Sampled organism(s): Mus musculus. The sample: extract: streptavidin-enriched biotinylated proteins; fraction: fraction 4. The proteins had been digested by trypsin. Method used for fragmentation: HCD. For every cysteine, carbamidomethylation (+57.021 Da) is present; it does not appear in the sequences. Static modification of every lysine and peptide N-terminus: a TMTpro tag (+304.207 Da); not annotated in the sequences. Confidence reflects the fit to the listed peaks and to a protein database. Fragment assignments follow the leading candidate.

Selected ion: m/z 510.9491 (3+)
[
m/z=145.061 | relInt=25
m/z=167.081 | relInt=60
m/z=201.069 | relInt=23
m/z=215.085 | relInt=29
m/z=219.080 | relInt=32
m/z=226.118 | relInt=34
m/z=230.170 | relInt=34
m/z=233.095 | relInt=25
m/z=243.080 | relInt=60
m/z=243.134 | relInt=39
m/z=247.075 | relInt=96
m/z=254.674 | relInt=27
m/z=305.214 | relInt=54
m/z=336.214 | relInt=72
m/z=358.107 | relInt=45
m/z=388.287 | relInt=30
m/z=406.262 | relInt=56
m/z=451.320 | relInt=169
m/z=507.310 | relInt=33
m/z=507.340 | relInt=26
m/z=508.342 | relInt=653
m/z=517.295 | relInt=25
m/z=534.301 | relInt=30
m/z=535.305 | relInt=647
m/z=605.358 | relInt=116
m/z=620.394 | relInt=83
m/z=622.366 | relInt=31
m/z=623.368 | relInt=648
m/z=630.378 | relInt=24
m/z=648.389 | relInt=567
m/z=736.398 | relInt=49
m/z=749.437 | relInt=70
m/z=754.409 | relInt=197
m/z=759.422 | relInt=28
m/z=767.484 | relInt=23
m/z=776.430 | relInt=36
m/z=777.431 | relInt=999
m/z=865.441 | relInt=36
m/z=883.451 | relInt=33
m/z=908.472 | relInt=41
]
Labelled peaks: y1 +K = 451.320; y2 +G = 508.342; y2++ = 254.674; y3 +D = 623.368; y4 +M = 754.409; y5 +E = 883.451; b1 +T = 406.262; b2 +E = 535.305; b3 +I = 648.389; b4 +E = 777.431; b5 +M = 908.472; y3-H2O = 605.358; y4-H2O = 736.398; y5-H2O = 865.441; b2-H2O = 517.295; b3-H2O = 630.378; b4-H2O = 759.422; a2 = 507.310; a3 = 620.394; a4 = 749.437; internal-MD-CO = 219.080; internal-EI = 243.134; internal-MD = 247.075; intact tag = 305.214
Best hit: TEIEMDGK (prob. 99%)
Mods: only the fixed ones | Formula: C53[13C]14H113N11[15N]4O22S | Monoisotopic mass: 1529.8256 Da | Intensity explained: 89% | Bond coverage: 7 of 7 | Measured neutral mass: 1529.825 Da | Order taken from the database: none